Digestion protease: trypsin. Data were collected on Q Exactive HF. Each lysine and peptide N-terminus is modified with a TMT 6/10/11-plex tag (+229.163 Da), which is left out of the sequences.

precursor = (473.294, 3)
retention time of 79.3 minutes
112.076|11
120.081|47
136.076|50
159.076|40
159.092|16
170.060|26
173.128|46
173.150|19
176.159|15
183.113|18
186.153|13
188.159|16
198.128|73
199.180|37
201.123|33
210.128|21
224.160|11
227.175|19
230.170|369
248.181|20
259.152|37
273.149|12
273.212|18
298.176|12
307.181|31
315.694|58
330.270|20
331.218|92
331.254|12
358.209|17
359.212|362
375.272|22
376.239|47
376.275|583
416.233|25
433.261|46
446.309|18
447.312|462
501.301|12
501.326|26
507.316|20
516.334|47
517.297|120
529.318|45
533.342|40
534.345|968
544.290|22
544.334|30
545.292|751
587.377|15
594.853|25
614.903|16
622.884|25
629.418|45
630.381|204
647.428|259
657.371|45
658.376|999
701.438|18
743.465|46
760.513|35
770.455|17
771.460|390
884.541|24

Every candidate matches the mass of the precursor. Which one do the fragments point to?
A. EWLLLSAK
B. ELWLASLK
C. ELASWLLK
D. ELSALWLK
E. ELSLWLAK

A
b and y ions matched to peaks: 11 for A, 6 for B, 3 for C, 4 for D and 4 for E.

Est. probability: 0.99
Identified fragments:
159.076 → int SA
159.092 → imm(W)
173.128 → int LS-CO
183.113 → int LS-H2O
199.180 → int LL-CO
201.123 → int LS
224.160 → y2++
227.175 → int LL
230.170 → intact tag
331.218 → a1
359.212 → b1
376.275 → y1
447.312 → y2
516.334 → y3-H2O
517.297 → a2
534.345 → y3
545.292 → b2
629.418 → y4-H2O
630.381 → a3
647.428 → y4
658.376 → b3
743.465 → a4
760.513 → y5
771.460 → b4
884.541 → b5